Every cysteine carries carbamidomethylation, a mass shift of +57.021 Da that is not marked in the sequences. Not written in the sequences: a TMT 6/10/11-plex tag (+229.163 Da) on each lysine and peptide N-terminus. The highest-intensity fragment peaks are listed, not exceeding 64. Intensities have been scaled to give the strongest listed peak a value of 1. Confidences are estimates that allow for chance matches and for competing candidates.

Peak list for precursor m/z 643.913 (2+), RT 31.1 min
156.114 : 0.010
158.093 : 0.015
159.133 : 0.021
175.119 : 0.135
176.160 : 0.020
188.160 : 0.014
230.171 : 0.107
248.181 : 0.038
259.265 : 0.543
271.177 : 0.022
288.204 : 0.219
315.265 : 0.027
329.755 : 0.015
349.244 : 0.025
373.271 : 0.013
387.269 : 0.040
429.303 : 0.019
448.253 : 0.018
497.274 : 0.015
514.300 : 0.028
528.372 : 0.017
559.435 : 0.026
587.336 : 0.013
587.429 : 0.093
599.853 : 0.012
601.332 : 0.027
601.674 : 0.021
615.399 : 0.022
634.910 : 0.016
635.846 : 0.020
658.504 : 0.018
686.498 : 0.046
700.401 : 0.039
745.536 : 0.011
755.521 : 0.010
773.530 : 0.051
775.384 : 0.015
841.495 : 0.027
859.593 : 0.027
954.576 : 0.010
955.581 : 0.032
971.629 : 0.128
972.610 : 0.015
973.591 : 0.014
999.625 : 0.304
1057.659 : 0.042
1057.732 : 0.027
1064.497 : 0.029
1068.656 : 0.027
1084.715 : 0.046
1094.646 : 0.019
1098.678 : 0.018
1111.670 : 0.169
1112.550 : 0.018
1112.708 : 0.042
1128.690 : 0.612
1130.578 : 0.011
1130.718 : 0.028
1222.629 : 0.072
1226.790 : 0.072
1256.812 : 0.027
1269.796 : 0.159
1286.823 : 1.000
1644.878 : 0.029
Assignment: KVSPELR [secure, 99%]
Modified residues: only the fixed ones
Explained intensity: 50%
Bond coverage: 5 of 6
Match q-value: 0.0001
Species: Bacillus subtilis
Measured neutral mass: 1285.811 Da
Peak identities: 1286.823 = precursor | 999.625 = b5 | 288.204 = y2 | 175.119 = y1 | 971.629 = a5 | 230.171 = cleaved tag | 587.429 = b1 | 773.530 = b3 | 1084.715 = a6 | 686.498 = b2 | 1112.708 = b6 | 700.401 = y6 | 514.300 = y4 | 601.332 = y5 | 559.435 = a1 | 271.177 = y2-NH3 | 658.504 = a2 | 634.910 = precursor-H2O 2+ | 158.093 = y1-NH3 | 497.274 = y4-NH3 | 745.536 = a3 | 755.521 = b3-H2O

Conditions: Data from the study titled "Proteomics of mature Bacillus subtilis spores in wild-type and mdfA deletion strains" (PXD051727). Sample origin: Bacillus subtilis PY79. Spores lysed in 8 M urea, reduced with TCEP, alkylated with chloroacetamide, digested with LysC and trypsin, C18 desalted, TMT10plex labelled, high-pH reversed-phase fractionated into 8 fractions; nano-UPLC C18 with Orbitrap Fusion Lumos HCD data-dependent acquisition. Conditions of this sample: strain: PY79; material: mature spores; extract: high pH reversed-phase peptide fraction; fraction: 6. Digestion: trypsin.